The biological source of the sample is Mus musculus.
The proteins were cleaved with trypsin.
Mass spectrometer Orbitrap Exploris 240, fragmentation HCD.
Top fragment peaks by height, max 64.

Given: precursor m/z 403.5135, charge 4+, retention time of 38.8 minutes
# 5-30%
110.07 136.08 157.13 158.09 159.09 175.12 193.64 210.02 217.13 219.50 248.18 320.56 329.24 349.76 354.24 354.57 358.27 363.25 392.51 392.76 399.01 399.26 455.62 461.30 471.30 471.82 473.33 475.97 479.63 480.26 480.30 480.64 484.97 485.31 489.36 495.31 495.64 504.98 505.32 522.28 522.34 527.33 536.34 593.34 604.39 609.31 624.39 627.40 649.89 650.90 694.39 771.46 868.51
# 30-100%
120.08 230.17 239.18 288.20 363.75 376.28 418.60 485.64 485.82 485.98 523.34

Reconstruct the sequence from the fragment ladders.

The neutral mass of the precursor (m/z 403.5135, 4+) is 1610.025 Da.

y ions, from the C-terminus, starting at water plus a proton (19.018):
y1 376.28: +357.26 = K(+229.16)
y2 523.34: +147.06 = F
y3 624.39: +101.05 = T
y4 771.46: +147.07 = F
y5 868.51: +97.05 = P
The whole peptide (MH+) lies 742.52 above the last y ion, matching maybe K(+229.16) + R, after taking off the terminal +229.16; order not shown

Result: <742.52>PFTFK(tmt), incomplete where a mass is shown.

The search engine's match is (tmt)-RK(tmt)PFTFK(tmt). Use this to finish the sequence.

(tmt)-RK(tmt) weighs 742.522, for the gap of 742.52.
Whole peptide: calculated 1610.028 Da, measured 1610.025.

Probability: 0.99
Fragment matches: 120.08 [imm. F], 193.64 [b1^2+], 230.17 [whole tag], 363.75 [b2-NH3^2+], 376.28 [y1], 399.01 [precursor-H2O^4+], 399.26 [precursor-NH3^4+], 485.82 [b4-NH3^2+], 523.34 [y2], 536.34 [b5-NH3^2+], 624.39 [y3], 771.46 [y4], 868.51 [y5]